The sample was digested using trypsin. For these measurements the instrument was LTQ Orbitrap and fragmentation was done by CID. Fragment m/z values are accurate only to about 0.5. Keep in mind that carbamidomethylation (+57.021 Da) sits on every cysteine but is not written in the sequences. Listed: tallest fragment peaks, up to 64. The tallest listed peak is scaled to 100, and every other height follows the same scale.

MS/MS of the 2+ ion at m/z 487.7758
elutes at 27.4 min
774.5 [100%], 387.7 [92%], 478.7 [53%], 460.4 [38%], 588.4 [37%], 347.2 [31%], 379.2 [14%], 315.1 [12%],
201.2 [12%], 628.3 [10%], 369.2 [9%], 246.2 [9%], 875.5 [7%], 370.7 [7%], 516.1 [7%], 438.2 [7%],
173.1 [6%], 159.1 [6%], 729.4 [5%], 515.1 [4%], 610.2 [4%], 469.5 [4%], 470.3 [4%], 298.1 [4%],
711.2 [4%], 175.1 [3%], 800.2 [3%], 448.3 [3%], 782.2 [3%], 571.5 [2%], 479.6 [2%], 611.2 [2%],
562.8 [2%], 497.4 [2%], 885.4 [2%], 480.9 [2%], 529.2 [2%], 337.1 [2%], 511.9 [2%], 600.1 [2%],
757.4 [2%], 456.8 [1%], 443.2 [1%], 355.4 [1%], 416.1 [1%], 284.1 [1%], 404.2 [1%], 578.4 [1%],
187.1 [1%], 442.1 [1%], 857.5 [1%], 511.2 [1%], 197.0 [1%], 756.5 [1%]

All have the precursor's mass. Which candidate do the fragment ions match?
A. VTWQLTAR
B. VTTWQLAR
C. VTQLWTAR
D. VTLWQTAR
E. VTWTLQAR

The answer is A. Totals of matched b and y ions: 14 for A, 10 for B, 12 for C, 11 for D and 10 for E.

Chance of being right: 99%
Explained peaks: 175.1: y1, 246.2: y2, 347.2: y3, 460.4: y4, 588.4: y5, 774.5: y6, 387.7: y6^2, 875.5: y7, 438.2: y7^2, 201.2: b2, 628.3: b5, 729.4: b6, 369.2: b3-18, 497.4: b4-18, 173.1: a2, 379.2: y6-18^2 or y6-17^2, 478.7: p-18^2, 159.1: Imm-W